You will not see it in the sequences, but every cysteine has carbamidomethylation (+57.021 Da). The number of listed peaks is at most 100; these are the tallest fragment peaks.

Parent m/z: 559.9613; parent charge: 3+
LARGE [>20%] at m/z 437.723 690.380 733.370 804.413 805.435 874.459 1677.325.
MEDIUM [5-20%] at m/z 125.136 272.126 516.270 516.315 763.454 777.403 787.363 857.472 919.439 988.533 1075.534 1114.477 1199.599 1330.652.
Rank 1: NVHPVWAPSSSGSKPK
Reliability: good
Not ruled out: none
PTMs: none | Formula: C75H116N22O22 | Mass error: -0.8 ppm | Intensity explained: 54% | Bonds covered: 6 of 15 | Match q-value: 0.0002 | Residues whose order the peaks leave open: N1-W6, G12-K16
Peak labels: 272.126 -> int(PSS) | 516.315 -> y5 | 690.380 -> y7 | 733.370 -> b6 | 777.403 -> y8 | 804.413 -> b7 | 874.459 -> y9 | 1075.534 -> b10

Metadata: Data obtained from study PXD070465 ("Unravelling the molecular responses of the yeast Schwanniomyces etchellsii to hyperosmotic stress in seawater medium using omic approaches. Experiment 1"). Conditions of this sample: organism: Schwanniomyces etchellsii; strain: CECT 11406; material: yeast cells. Protein cleavage by trypsin. Data acquired on TripleTOF 6600+.